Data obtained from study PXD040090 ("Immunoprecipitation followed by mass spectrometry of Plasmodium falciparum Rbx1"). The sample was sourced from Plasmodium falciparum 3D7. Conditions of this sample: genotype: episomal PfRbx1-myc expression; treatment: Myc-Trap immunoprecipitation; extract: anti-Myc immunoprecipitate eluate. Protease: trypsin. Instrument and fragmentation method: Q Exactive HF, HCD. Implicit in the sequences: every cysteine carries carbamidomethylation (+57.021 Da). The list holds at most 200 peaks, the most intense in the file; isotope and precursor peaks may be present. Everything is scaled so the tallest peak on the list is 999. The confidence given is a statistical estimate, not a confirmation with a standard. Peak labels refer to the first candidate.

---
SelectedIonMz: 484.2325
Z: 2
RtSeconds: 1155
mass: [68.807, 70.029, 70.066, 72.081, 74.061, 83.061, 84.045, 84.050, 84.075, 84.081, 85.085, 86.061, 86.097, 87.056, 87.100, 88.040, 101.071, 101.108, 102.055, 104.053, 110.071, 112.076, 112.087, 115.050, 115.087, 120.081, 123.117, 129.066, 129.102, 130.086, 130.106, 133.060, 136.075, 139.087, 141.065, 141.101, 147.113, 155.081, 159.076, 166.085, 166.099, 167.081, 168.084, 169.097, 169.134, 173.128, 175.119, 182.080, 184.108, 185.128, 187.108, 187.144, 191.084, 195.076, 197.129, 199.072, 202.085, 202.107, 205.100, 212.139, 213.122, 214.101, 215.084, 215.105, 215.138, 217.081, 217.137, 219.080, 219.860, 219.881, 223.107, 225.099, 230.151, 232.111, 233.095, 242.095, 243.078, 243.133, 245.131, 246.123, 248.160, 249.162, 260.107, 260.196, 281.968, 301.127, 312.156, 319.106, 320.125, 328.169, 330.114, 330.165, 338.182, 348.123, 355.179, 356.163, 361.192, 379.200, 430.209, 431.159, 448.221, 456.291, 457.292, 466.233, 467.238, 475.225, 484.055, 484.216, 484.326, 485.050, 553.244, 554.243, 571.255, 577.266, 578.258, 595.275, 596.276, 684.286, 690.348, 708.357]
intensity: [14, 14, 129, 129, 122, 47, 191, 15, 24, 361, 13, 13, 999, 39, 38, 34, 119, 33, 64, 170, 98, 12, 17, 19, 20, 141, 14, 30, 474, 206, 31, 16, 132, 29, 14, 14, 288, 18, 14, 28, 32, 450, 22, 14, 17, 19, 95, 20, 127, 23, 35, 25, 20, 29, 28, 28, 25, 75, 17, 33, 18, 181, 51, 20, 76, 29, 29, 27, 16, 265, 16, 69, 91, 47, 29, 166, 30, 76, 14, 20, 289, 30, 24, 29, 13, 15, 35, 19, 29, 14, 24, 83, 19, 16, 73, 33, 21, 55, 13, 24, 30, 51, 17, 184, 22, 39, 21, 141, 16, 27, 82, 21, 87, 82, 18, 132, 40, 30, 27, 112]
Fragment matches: 74.061 -> imm T, 84.045 -> imm E-H2O, 84.081 -> imm K-NH3, 85.085 -> imm K-NH3 isotope, 86.097 -> imm L/I, 87.100 -> imm L/I isotope, 101.071 -> a1, 101.108 -> imm K, 102.055 -> imm E, 104.053 -> imm M, 129.102 -> y1-H2O, 130.086 -> y1-NH3, 130.106 -> y1-H2O isotope, 147.113 -> y1, 191.084 -> internal SM-CO, 199.072 -> internal ES-H2O, 205.100 -> internal MT-CO, 215.084 -> internal MT-H2O, 215.138 -> internal LE-CO, 217.081 -> internal ES, 217.137 -> internal ML-CO, 219.080 -> internal SM, 230.151 -> y2-H2O, 232.111 -> a2, 233.095 -> internal MT, 242.095 -> b2-H2O, 243.078 -> b2-NH3, 243.133 -> internal LE, 245.131 -> internal ML, 248.160 -> y2, 249.162 -> y2 isotope, 260.107 -> b2, 312.156 -> internal LES-H2O, 320.125 -> internal SMT, 330.114 -> internal ESM-H2O, 330.165 -> internal LES, 348.123 -> internal ESM, 355.179 -> b3-H2O, 356.163 -> b3-NH3, 361.192 -> y3-H2O, 379.200 -> y3, 448.221 -> y4-H2O, 466.233 -> y4, 467.238 -> y4 isotope, 475.225 -> p-H2O++, 571.255 -> b5-H2O, 577.266 -> y5-H2O, 595.275 -> y5, 596.276 -> y5 isotope, 690.348 -> y6-H2O, 708.357 -> y6
Peptide: QMLESMTK
Probability correct: 99%
Error: -1.0 ppm
Matched intensity: 62%
Bonds covered: 6 of 7
From protein: Pyruvate kinase (PF3D7_0626800, C6KTA4)
Location: 314-321
Observed mass: 966.450 Da
Specificity: one end was not made by the enzyme
Order not fixed by the main ion series: Q1-M2